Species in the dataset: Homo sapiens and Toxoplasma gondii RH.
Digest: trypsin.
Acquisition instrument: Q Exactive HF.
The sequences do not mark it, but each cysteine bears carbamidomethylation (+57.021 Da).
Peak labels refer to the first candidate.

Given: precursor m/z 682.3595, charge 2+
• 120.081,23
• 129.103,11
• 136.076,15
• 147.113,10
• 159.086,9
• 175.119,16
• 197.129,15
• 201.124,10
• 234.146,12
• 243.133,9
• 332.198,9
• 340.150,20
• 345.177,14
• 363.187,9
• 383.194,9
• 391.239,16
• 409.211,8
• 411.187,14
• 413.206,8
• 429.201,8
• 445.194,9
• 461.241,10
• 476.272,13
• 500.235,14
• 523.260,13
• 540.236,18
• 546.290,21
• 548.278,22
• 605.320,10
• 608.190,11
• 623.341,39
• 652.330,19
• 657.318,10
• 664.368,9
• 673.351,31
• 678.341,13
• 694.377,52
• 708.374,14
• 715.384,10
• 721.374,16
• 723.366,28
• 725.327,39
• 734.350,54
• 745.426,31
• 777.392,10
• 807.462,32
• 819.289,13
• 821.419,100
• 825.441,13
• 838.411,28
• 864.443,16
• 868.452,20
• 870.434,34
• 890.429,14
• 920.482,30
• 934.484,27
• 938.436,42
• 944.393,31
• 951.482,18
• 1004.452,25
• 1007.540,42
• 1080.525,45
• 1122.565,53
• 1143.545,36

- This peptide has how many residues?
  It contains 12 residues.

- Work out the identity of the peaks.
  147.113  y1 +K
234.146  y2 +S
363.187  y3 +E
476.272  y4 +L
623.341  y5 +F
694.377  y6 +A
807.462  y7 +L
1007.540  y9 +AE
1122.565  y10 +D
129.103  y1-H2O
345.177  y3-H2O
340.150  b3-NH3
411.187  b4-NH3
540.236  b5-NH3
652.330  b6-H2O
723.366  b7-H2O
870.434  b8-H2O
673.351  precursor-H2O(2+)
332.198  internal LAF
429.201  internal LDAE
461.241  internal ELAF
120.081  immonium F

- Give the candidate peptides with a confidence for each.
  {"QLDAELAFLESK": "confident, 99%"}

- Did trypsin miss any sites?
  Count: 0.

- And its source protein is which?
  MI domain-containing protein (BN1205_061300, A0A0F7V9X2, Toxoplasma gondii), residues 270 to 281; it is shared, with other genes numbering 1.

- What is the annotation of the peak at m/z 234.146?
  m/z 234.146 represents y2, namely the last 2 residues (SK), charge 1+.